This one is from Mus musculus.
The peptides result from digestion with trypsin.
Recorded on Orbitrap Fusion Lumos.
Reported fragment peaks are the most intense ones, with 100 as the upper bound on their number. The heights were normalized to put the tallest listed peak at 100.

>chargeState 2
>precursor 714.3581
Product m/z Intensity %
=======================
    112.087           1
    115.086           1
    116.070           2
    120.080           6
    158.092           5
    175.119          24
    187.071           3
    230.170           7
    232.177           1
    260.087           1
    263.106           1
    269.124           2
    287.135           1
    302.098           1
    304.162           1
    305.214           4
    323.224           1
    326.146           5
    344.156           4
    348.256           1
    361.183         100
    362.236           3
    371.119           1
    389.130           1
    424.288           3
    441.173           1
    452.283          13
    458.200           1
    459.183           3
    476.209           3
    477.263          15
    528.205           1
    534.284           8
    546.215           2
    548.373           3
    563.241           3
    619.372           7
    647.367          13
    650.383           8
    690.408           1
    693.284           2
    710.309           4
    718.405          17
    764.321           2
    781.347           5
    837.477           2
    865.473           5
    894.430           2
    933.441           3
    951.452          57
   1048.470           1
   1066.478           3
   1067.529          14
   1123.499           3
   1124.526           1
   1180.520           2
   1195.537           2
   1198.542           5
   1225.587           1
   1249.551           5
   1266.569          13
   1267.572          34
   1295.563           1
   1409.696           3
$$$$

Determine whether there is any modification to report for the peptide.
Yes, record a TMTpro tag on the N-terminus and deamidation on N2.

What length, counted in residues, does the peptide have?
Its length is 11 residues.

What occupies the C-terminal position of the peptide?
That is arginine (R).

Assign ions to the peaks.
- y1, 175.119
- y2, 304.162
- y3, 361.183
- y4, 476.209
- y5, 563.241
- y6, 710.309
- y7, 781.347
- y8, 894.430
- y9, 951.452
- y10, 1066.478
- b1, 362.236
- b2, 477.263
- b3, 534.284
- b4, 647.367
- b5, 718.405
- b6, 865.473
- b8, 1067.529
- y1-NH3, 158.092
- y2-NH3, 287.135
- y3-NH3, 344.156
- y4-H2O, 458.200
- y4-NH3, 459.183
- y5-NH3, 546.215
- y6-NH3, 693.284
- y7-NH3, 764.321
- y9-H2O, 933.441
- y10-H2O, 1048.470
- a4, 619.372
- a5, 690.408
- a6, 837.477
- internal-GE, 187.071
- internal-SDG, 260.087
- internal-DGE, 302.098
- internal-SDGE, 389.130
- Imm-R-NH3, 112.087
- Imm-F, 120.080
- intact tag, 305.214

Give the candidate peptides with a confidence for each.
(tmtpro)-GN(deam)GIAFSDGER, probability 99%

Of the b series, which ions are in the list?
b1, b2, b3, b4, b5, b6 and b8.

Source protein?
Cytochrome P450 2F2 (Cyp2f2, P33267), residues 110 to 120.

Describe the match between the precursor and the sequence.
Error in ppm: +0.2 (calculated m/z 714.3579).

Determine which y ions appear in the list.
y1, y2, y3, y4, y5, y6, y7, y8, y9 and y10.